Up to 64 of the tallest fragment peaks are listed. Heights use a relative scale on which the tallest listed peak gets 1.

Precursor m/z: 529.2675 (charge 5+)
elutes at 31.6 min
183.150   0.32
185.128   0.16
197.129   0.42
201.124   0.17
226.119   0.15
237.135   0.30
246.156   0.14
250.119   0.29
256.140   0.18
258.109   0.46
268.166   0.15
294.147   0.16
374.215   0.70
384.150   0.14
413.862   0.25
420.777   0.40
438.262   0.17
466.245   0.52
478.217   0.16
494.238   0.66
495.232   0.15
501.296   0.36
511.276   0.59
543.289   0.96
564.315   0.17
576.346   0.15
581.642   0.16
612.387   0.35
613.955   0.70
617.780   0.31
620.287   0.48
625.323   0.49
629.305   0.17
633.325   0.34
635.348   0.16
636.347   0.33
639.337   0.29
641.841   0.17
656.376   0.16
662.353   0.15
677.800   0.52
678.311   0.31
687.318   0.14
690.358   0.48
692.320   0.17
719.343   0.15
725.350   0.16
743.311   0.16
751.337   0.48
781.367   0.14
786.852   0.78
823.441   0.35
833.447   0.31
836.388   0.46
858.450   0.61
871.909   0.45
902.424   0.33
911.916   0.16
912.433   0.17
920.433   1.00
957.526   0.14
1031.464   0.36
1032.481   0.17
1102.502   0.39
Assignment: LGAEVHPVPAVAFDHAENYNHQAR, probability 0.99
Mods: none; Calculated monoisotopic mass: 2641.2786 Da; Explained intensity: 47%; Cleavages seen: 14 of 23; Protein match: Cysteine synthase 1 (BJF96_g3152, A0A2J8C8U2); Location: 139-162; Measured neutral mass: 2641.301 Da; Order not shown by the fragments: L1-V8, N18-Y19, A23-R24
Annotation:
- 197.13: PV internal
- 237.14: VH internal
- 246.16: y2
- 256.14: y4^2+
- 258.11: GAE internal
- 268.17: VPA internal
- 374.22: y3
- 413.86: y10^3+
- 511.28: y4
- 613.96: y16^3+
- 620.29: y10^2+
- 625.32: y5
- 677.80: y11^2+
- 751.34: y12^2+
- 786.85: y13^2+
- 836.39: y14^2+
- 871.91: y15^2+
- 902.42: y7
- 911.92: y16-NH3^2+
- 920.43: y16^2+
- 1031.46: y8
- 1102.50: y9

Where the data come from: The analysed material came from Verticillium dahliae JR2. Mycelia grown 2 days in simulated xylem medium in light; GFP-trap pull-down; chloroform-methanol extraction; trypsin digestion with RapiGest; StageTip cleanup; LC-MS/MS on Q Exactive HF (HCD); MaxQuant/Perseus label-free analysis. Proteolysis: trypsin. MS/MS on Q Exactive HF, fragmentation by HCD.